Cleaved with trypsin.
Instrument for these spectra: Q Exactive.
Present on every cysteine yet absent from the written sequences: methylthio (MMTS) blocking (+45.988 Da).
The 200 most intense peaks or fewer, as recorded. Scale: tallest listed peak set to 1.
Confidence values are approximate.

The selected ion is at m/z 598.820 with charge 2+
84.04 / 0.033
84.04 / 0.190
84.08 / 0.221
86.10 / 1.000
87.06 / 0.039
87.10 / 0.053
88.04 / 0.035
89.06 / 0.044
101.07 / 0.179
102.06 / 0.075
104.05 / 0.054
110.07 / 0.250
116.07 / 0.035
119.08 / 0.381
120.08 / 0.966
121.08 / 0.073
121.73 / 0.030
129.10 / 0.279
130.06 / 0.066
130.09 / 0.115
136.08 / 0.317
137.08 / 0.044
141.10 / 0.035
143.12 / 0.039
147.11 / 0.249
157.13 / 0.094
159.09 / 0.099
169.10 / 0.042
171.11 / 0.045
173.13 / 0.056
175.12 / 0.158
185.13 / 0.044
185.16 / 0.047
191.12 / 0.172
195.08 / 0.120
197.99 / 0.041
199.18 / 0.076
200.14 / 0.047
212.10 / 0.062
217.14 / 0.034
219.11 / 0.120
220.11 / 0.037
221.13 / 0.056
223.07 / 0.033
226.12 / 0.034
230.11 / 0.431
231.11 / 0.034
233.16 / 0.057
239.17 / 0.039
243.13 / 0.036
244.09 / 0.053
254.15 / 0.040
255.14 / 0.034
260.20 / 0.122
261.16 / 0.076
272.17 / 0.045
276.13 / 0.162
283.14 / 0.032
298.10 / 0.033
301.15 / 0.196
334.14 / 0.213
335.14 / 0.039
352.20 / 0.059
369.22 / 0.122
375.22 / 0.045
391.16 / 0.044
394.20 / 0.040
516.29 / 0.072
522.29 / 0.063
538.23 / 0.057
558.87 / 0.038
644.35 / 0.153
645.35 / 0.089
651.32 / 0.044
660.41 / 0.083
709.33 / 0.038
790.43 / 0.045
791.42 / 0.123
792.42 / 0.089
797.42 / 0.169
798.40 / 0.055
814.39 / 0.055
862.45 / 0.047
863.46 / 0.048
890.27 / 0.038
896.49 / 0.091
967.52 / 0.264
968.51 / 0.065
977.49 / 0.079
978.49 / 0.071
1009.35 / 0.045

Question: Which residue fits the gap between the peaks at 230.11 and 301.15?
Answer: Observed difference: 71.04. Matching residue: alanine (A). Residue mass: 71.04.

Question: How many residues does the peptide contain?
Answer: It contains 10 residues.

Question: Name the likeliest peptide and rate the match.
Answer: {"TQAVFQFDIK": "99%"}

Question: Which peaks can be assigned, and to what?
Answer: 84.04 [imm Q-NH3], 84.08 [imm K-NH3], 86.10 [imm L/I], 87.10 [imm L/I iso1], 88.04 [imm D], 101.07 [imm Q], 120.08 [imm F], 121.08 [imm F iso1], 129.10 [y1-H2O], 130.09 [y1-NH3], 147.11 [y1], 212.10 [b2-H2O], 230.11 [b2], 231.11 [b2 iso1], 260.20 [y2], 283.14 [b3-H2O], 301.15 [b3], 375.22 [y3], 391.16 [int(QFD)], 522.29 [y4], 538.23 [int(FQFD)], 797.42 [y6], 896.49 [y7], 967.52 [y8], 968.51 [y8 iso1]